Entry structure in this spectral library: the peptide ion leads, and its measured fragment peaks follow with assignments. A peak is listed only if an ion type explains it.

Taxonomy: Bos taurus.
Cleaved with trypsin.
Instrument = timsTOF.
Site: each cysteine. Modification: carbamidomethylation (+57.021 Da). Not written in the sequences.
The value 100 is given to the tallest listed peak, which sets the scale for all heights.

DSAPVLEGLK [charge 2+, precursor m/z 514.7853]
picco 310.2128 int. 7 int(PVL)
picco 317.2116 int. 8 y3
picco 378.2338 int. 25 y7^2
picco 439.2514 int. 4 int(PVLE)
picco 446.2633 int. 5 y4
picco 559.3386 int. 30 y5
picco 609.3575 int. 17 int(PVLEGL)
picco 640.4036 int. 3 y6-H2O
picco 658.4135 int. 23 y6
picco 737.4550 int. 3 y7-H2O
picco 755.4610 int. 100 y7
picco 826.4958 int. 19 y8
Est. probability: 0.99

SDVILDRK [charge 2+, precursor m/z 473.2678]
picco 302.1346 int. 8 b3
picco 322.7053 int. 19 y5^2
picco 372.2356 int. 8 y6^2
picco 415.2161 int. 12 b4
picco 418.2409 int. 6 y3
picco 498.2989 int. 3 int(ILDR)
picco 528.2959 int. 4 b5
picco 531.3210 int. 96 y4
picco 644.4048 int. 100 y5
picco 743.4734 int. 56 y6
picco 858.4968 int. 4 y7
Est. probability: 0.99

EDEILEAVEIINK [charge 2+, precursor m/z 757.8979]
picco 374.1159 int. 34 b3
picco 469.1889 int. 15 b4-H2O
picco 487.3282 int. 19 y4
picco 600.2905 int. 14 b5
picco 616.3641 int. 20 y5
picco 711.3148 int. 9 b6-H2O
picco 715.4337 int. 8 y6
picco 729.3411 int. 12 b6
picco 786.4569 int. 22 y7
picco 899.4514 int. 9 b8
picco 915.5079 int. 100 y8
picco 1028.5903 int. 37 y9
picco 1123.5433 int. 9 b10-H2O
Est. probability: 0.99